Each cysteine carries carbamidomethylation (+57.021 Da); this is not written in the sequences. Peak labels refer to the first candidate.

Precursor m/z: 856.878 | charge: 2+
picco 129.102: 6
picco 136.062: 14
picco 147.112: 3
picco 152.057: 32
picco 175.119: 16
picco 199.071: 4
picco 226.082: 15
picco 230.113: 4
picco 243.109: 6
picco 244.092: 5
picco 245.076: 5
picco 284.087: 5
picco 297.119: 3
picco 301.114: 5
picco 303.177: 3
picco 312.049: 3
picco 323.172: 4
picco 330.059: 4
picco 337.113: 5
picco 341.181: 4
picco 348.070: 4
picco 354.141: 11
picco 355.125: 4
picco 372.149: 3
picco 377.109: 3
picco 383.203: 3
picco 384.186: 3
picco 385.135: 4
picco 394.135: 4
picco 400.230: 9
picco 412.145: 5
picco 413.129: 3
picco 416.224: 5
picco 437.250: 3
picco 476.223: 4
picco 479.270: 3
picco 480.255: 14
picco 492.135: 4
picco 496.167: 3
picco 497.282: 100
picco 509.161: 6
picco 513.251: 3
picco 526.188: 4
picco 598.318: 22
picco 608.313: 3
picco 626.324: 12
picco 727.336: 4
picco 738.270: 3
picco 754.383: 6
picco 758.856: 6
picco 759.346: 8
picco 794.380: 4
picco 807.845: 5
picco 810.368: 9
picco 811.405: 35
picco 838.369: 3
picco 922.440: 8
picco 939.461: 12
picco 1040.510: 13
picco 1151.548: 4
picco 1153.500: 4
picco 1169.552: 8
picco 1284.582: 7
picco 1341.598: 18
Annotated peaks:
175.119  y1 +R
303.177  y2 +Q
400.230  y3 +P
497.282  y4 +P
626.324  y5 +Q(deam)
754.383  y6 +Q
811.405  y7 +G
939.461  y8 +Q
1040.510  y9 +T
1169.552  y10 +E
1284.582  y11 +D
1341.598  y12 +G
244.092  b2 +EN
372.149  b3 +Q
383.203  y3-NH3
479.270  y4-H2O
480.255  y4-NH3
794.380  y7-NH3
922.440  y8-NH3
1151.548  y10-H2O
226.082  b2-H2O
354.141  b3-H2O
355.125  b3-NH3
412.145  b4-NH3
526.188  b5-H2O
230.113  internal TQ
243.109  internal NQ
245.076  internal DE
301.114  internal QGD
323.172  internal PPQ
Likeliest peptide: ENQGDETQGQQ(deam)PPQR
P(correct): 98%
Modified residues: deamidation on Q11
Intensity explained: 64%
Protein: Y-box-binding protein 1 (YBX1, P67809)
Organism: Homo sapiens

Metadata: The sample under study is from Homo sapiens. Recorded for this sample: clinical group: histologically normal; time: fetal; material: brain; extract: basic reversed-phase peptide fractionation; method: basic reversed-phase fractionation, LTQ Orbitrap Elite; fraction: 22. Proteolysis: trypsin. The fragments were produced by HCD.